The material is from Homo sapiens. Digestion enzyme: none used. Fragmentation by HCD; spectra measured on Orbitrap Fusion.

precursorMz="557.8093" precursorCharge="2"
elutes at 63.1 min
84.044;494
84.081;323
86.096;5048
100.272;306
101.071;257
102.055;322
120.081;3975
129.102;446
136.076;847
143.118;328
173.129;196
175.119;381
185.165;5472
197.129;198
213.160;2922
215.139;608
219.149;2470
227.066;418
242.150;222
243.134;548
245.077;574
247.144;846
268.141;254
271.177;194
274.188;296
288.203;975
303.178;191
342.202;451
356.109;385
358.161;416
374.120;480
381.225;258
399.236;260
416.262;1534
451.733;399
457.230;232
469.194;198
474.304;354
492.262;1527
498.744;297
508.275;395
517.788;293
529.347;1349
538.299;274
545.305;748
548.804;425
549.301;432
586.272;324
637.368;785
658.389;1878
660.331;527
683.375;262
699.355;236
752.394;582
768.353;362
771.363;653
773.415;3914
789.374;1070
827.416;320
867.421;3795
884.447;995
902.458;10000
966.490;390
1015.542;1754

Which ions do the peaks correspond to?
288.203 (y2+) | 416.262 (y3+) | 529.347 (y4+) | 658.389 (y5+) | 773.415 (y6+) | 902.458 (y7+) | 451.733 (y7++) | 1015.542 (y8+) | 508.275 (y8++) | 213.160 (b2+) | 342.202 (b3+) | 457.230 (b4+) | 586.272 (b5+) | 699.355 (b6+) | 827.416 (b7+) | 492.262 (b8++) | 271.177 (y2-NH3+) | 399.236 (y3-NH3+) | 884.447 (y7-H2O+) | 966.490 (b8-NH3+) | 185.165 (a2+) | 548.804 (parent-H2O++) | 549.301 (parent-NH3++) | 215.139 (internal LE-CO) | 227.066 (internal ED-H2O) | 242.150 (internal LQ) | 243.134 (internal LE) | 245.077 (internal ED) | 356.109 (internal EDE-H2O) | 358.161 (internal LED) | 374.120 (internal EDE) | 84.044 (Imm-E-H2O) | 86.096 (Imm-L/I) | 101.071 (Imm-Q) | 102.055 (Imm-E)

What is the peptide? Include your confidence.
{"VLEDELQRI": "firm"}
Apparently also in the isolation window: FVDDYTVRV, 2+, precursor 557.28. Ions: 247.144 (b2+) | 274.188 (y2+) | 474.304 (y4+) | 637.368 (y5+) | 752.394 (y6+) | 867.421 (y7+)